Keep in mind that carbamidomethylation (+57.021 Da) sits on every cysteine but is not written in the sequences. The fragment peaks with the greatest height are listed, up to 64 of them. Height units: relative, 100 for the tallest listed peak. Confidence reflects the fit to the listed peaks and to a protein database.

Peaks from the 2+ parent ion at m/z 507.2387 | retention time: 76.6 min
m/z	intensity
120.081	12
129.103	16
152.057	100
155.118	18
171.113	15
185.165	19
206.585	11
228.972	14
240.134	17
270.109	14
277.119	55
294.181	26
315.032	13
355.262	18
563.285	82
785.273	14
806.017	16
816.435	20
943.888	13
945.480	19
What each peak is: 294.181 [y2], 563.285 [y5], 171.113 [b2], 129.103 [y1-H2O], 816.435 [y8-H3PO4], 240.134 [b3-H3PO4], 270.109 [internal-PGD], 120.081 [immonium F]
Plausible peptides:
  VAS(ph)LPGDFK, almost certain
Modifications: phosphorylation on S3
Molecular formula: C43H69N10O16P
Calculated monoisotopic mass: 1012.4631 Da
Mass error: -0.2 ppm
Share of listed intensity explained: 39%
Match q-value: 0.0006
Neutral mass: 1012.463 Da
Order not shown by the fragments: V1-A2, S3-L4, P5-D7, F8-K9

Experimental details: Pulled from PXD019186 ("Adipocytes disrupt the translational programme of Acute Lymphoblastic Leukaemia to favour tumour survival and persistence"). The specimen is from Homo sapiens. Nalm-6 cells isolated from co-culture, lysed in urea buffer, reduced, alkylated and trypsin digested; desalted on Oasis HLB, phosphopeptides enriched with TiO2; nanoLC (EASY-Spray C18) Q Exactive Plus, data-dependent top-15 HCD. Experimental condition: strain: Nalm-6; material: leukaemia cells isolated from co-culture; health: acute lymphoblastic leukaemia; medium: RPMI 1640 with 10% FBS; extract: phosphopeptides (TiO2 enrichment). The digest was prepared with trypsin.